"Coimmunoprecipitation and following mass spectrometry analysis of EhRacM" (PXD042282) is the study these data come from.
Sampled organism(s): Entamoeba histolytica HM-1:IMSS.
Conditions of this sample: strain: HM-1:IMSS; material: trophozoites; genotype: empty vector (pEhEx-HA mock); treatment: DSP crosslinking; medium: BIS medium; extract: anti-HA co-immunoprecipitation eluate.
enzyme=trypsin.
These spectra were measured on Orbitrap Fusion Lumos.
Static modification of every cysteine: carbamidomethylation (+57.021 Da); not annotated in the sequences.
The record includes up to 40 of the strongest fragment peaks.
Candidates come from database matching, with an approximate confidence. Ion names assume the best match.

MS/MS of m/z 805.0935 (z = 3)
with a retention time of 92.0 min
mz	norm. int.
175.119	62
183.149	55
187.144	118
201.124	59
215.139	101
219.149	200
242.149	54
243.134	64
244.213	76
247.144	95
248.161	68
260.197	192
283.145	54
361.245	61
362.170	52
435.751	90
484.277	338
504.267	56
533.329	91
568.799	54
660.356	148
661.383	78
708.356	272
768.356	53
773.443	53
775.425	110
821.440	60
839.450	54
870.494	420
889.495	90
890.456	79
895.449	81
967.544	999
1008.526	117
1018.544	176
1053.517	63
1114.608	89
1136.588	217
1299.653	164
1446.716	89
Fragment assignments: a2 219.149; internal LQ 242.149; b2 247.144; y2 260.197; b3 362.170; y8++ 435.751; y9++ 484.277; y4 504.267; b9++ 568.799; y6 660.356; y7 773.443; internal PLHWLQ 775.425; y8 870.494; b7 895.449; y9 967.544; b8 1008.526; y10 1114.608; b9 1136.588; b10 1299.653; b11 1446.716
Peptide: FVDPLHWLQYFPPLGVEDLK
Probability: 0.99
Molecular formula: C119H169N25O29; Mass error: +2.8 ppm; Cleavages seen: 12 of 19; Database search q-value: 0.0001
Probably mixed in: LTDPIM[Oxidation]TTYETLEDLQTALTK (3+), giving b2 215.139; y2 248.161; y3 361.245; y5 533.329; y6 661.383; y8 889.495; y9 1018.544